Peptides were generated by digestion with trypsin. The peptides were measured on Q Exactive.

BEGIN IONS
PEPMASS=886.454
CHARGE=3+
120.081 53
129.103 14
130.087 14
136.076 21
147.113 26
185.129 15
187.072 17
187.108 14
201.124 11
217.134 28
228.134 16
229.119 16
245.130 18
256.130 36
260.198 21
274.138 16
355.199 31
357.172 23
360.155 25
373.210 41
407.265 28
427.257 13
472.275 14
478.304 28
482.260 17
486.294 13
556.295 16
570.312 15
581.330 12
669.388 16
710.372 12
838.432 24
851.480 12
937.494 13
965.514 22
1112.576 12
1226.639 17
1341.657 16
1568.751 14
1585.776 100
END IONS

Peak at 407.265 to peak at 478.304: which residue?
The residue mass of alanine (A) is 71.037, which matches the gap of 71.039.

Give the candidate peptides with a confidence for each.
VSSVVIMGIGEPFDNFNEMLAFLK (confidence 0.99)

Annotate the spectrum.
- 120.08: imm. F
- 129.10: y(1)-H2O
- 130.09: y(1)-NH3
- 147.11: y(1)
- 185.13: internal LA
- 187.07: internal GE
- 187.11: b(2)
- 228.13: internal GIG
- 245.13: internal IM
- 256.13: b(3)-H2O
- 260.20: y(2)
- 274.14: b(3)
- 355.20: b(4)-H2O
- 360.16: internal PFD
- 373.21: b(4)
- 407.27: y(3)
- 472.28: b(5)
- 478.30: y(4)
- 851.48: y(7)
- 965.51: y(8)
- 1112.58: y(9)
- 1226.64: y(10)
- 1341.66: y(11)
- 1568.75: y(13)-NH3
- 1585.78: y(13)

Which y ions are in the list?
y1, y2, y3, y4, y7, y8, y9, y10, y11 and y13.